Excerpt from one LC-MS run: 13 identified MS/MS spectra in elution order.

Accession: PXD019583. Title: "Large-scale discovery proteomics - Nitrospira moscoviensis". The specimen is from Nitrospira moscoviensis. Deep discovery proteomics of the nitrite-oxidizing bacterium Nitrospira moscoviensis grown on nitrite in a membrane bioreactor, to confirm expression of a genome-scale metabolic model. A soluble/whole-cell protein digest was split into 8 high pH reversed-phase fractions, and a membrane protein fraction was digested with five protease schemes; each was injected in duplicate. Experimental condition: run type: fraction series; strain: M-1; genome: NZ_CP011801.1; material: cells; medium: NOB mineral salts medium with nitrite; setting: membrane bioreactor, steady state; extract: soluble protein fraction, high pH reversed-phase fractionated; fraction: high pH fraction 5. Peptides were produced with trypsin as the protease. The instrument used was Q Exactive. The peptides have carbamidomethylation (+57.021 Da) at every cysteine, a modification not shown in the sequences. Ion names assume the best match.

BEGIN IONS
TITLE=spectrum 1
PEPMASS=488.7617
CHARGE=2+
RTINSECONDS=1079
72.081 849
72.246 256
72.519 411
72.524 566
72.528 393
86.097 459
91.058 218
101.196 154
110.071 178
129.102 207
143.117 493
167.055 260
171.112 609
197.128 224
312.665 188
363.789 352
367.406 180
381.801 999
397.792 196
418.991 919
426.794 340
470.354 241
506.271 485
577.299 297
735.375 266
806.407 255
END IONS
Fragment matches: y4 506.27; y5 577.30; y7 735.38; y8 806.41; b2 171.11; a2 143.12; immonium V 72.08
Leading candidate: VAASAAPAYR - high, 90%
Mods: none
Elemental formula: C43H69N13O13
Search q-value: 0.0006
Precursor neutral mass: 975.509 Da

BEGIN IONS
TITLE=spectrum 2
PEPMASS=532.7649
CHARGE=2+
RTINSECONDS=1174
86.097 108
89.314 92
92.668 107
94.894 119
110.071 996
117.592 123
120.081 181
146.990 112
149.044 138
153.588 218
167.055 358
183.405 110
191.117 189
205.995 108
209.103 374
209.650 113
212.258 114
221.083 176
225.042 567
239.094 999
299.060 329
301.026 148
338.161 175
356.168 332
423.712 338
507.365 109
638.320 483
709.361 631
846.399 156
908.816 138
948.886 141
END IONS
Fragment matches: y5 638.32; y6 709.36; y7^2 423.71; b3 356.17; b3-H2O 338.16; a2 191.12; HA internal 209.10; immonium H 110.07; immonium F 120.08
Leading candidate: AFHATQSFR - high, 90%
Mods: none
Elemental formula: C48H69N15O13
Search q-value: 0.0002
Precursor neutral mass: 1063.515 Da

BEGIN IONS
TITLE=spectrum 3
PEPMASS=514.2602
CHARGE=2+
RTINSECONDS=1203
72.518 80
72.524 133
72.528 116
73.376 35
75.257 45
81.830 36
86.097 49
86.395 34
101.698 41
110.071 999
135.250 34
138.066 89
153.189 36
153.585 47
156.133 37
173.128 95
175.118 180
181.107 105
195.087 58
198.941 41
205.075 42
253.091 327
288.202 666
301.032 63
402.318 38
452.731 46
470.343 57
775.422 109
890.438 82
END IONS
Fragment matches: y1 175.12; y2 288.20; y7 775.42; b2 253.09; immonium L/I 86.10; immonium H 110.07
Leading candidate: HDTTGLDIR - high, 90%
Mods: none
Elemental formula: C42H70N14O16
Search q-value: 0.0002
Precursor neutral mass: 1026.506 Da

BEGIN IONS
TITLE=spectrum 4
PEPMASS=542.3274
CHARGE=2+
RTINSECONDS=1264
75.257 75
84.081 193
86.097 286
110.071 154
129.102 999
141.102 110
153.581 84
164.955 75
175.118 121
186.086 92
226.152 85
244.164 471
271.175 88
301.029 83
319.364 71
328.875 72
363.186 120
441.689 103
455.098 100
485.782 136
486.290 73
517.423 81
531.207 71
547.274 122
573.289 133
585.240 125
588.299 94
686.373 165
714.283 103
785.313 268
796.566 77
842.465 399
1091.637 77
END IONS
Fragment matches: y1 175.12; y5 573.29; y6 686.37; y8 842.47; y9^2 485.78; immonium K-NH3 84.08; immonium L/I 86.10
Leading candidate: LKGVLTPAER - very high, 99%
Mods: none
Elemental formula: C48H86N14O14
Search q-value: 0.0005
Precursor neutral mass: 1082.640 Da

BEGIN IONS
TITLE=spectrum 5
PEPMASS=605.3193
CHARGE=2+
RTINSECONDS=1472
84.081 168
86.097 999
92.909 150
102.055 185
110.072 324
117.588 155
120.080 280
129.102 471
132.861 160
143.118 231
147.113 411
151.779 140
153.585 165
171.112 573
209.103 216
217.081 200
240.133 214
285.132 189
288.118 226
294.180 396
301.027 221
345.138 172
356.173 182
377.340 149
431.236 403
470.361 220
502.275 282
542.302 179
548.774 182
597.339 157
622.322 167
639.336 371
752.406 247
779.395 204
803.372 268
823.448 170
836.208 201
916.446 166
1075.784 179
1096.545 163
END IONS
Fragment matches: y1 147.11; y2 294.18; y3 431.24; y4 502.28; y5 639.34; y6 752.41; y7 823.45; y10 1096.55; y10^2 548.77; b2 171.11; b8 779.40; b9 916.45; y1-H2O 129.10; y5-NH3 622.32; b3-H2O 240.13; a2 143.12; HA internal 209.10; SE internal 217.08; HF internal 285.13; SEA internal 288.12; GSEA internal 345.14; immonium K-NH3 84.08; immonium L/I 86.10; immonium E 102.06; immonium H 110.07; immonium F 120.08
Leading candidate: LGSEALHAHFK - very high, 99%
Mods: none
Elemental formula: C55H84N16O15
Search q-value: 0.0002
Precursor neutral mass: 1208.624 Da

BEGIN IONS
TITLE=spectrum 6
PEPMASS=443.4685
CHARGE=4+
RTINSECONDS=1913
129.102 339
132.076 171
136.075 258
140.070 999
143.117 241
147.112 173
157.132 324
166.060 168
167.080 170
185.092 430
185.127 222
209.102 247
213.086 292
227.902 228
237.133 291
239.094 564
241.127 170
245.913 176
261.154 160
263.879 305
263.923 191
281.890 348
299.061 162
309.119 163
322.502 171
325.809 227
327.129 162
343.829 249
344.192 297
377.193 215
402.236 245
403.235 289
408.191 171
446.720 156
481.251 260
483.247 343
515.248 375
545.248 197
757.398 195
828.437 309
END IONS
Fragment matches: y1 147.11; y3 261.15; y4 408.19; y5 545.25; y8^2 446.72; y9^2 515.25; y1-H2O 129.10; y4-CH4SO 344.19; y5-CH4SO 481.25; y7-CH4SO 757.40; y8-CH4SO 828.44; y9-CH4SO^2 483.25; b2-H2O 213.09; b3-H2O 327.13; immonium Y 136.08
Leading candidate: ETNQGLVHAYIHM(+15.99)GGK - high, 90%
Mods: oxidation on M13
Elemental formula: C76H119N23O24S
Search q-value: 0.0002
Precursor neutral mass: 1769.845 Da

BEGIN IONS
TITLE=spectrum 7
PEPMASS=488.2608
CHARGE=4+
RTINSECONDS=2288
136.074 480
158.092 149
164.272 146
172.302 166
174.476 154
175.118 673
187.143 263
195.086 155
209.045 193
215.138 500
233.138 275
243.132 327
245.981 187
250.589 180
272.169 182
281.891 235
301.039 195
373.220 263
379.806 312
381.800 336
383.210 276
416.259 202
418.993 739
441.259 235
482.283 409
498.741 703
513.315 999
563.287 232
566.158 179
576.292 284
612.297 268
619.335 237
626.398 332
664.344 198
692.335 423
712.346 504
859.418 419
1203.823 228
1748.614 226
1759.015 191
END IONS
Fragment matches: y1 175.12; y3 383.21; y4 482.28; y5 619.34; b5 563.29; b6 692.34; y1-NH3 158.09; immonium Y 136.07
Leading candidate: SRGVYETPGGTILHVAHR - high, 90%
Mods: none
Elemental formula: C85H136N28O25
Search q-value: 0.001
Precursor neutral mass: 1949.014 Da

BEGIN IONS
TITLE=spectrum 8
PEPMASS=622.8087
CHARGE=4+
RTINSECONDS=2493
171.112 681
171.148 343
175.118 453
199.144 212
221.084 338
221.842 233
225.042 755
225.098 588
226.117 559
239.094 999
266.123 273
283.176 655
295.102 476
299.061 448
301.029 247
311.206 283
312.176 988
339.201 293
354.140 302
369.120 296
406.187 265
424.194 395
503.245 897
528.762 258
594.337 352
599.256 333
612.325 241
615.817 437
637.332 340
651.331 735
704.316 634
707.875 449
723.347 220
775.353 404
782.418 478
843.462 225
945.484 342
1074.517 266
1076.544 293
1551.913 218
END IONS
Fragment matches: y4 406.19; y5 503.25; y8 704.32; y9 775.35; b3 266.12; b5 424.19; b12 1076.54; b14^2 615.82; b15^2 651.33; b16^2 707.88; APG internal 226.12; PGK internal 283.18; LAPG internal 339.20
Leading candidate: AGHSAPAKGDLAPGAIPAMAGGSPGKDS - high, 90%
Mods: none
Elemental formula: C105H170N32O36S
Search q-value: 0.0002
Precursor neutral mass: 2487.206 Da

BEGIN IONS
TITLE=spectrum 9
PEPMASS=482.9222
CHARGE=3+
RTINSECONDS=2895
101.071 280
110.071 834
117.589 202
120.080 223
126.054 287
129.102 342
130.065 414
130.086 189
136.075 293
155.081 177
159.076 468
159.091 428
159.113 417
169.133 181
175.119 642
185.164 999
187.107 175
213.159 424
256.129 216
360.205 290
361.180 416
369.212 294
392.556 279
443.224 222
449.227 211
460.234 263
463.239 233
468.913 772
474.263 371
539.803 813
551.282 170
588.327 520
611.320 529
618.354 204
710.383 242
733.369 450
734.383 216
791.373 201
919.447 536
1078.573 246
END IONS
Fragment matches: y5 618.35; y7 919.45; y7^2 460.23; b2 213.16; y1-H2O 129.10; y1-NH3 130.09; a2 185.16; immonium W 159.09
Leading candidate: IVESVWDDSLRK - high, 90%
Mods: none
Elemental formula: C64H103N17O21
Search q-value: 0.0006
Precursor neutral mass: 1445.745 Da

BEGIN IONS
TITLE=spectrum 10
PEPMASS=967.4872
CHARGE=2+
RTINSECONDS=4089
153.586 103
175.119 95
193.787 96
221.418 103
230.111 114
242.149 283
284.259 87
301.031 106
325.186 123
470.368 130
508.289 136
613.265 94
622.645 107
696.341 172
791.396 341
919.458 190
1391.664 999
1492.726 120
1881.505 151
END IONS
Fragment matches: y1 175.12; y4 508.29; y7 791.40; y9 919.46; y14 1391.66; y14^2 696.34; y15 1492.73; b3 242.15
Leading candidate: AGIVTTPGNGFGAPGEGYIR - high, 90%
Mods: none
Elemental formula: C86H132N24O27
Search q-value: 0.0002
Precursor neutral mass: 1932.960 Da

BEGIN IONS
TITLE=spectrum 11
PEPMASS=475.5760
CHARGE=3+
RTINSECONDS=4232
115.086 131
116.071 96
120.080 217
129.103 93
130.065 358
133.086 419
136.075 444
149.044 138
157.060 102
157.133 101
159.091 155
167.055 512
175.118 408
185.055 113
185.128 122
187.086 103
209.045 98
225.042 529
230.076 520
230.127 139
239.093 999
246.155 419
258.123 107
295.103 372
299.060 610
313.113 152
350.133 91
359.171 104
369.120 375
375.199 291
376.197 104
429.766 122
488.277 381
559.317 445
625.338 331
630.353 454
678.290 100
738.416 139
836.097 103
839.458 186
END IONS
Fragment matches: y1 175.12; y2 246.16; y3 375.20; y4 488.28; y5 559.32; y6 630.35; b2-H2O 258.12; b6-H2O 678.29; YEG internal 350.13; immonium F 120.08; immonium Y 136.08
Leading candidate: QFYEGAVAALEAR - very high, 99%
Mods: none
Elemental formula: C64H97N17O20
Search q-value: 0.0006
Precursor neutral mass: 1423.706 Da

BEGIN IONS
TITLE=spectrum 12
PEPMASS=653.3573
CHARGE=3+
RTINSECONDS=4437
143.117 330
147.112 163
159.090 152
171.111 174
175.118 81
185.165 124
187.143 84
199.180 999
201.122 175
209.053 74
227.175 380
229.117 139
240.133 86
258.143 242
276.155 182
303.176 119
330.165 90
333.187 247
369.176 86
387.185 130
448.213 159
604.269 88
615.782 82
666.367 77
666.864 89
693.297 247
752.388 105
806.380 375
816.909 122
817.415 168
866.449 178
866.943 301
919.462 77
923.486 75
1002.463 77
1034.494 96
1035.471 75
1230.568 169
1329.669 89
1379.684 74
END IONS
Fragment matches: y1 147.11; y2 276.16; y11^2 666.37; y13^2 752.39; y14^2 816.91; y15^2 866.45; b2 227.18; y2-H2O 258.14; a2 199.18; TDL internal 330.17; y11^2 13C 666.86; y14^2 13C 817.42; y15^2 13C 866.94
Leading candidate: IIVEGDNRPFVTDLLEK - high, 90%
Mods: none
Elemental formula: C88H144N22O28
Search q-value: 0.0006
Precursor neutral mass: 1957.050 Da

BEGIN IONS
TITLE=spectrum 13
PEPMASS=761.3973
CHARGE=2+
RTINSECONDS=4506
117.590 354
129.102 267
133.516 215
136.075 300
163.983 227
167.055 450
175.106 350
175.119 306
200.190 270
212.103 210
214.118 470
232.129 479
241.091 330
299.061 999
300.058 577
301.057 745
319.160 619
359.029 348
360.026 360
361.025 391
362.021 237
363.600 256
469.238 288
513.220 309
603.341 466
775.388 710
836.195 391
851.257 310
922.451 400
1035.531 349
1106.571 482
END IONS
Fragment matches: y1 175.12; y5 603.34; y7 775.39; y8 922.45; y9 1035.53; y10 1106.57; b6-H2O 469.24
Leading candidate: IGSGTALFGDIVESR - high, 90%
Mods: none
Elemental formula: C66H108N18O23
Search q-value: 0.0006
Precursor neutral mass: 1520.780 Da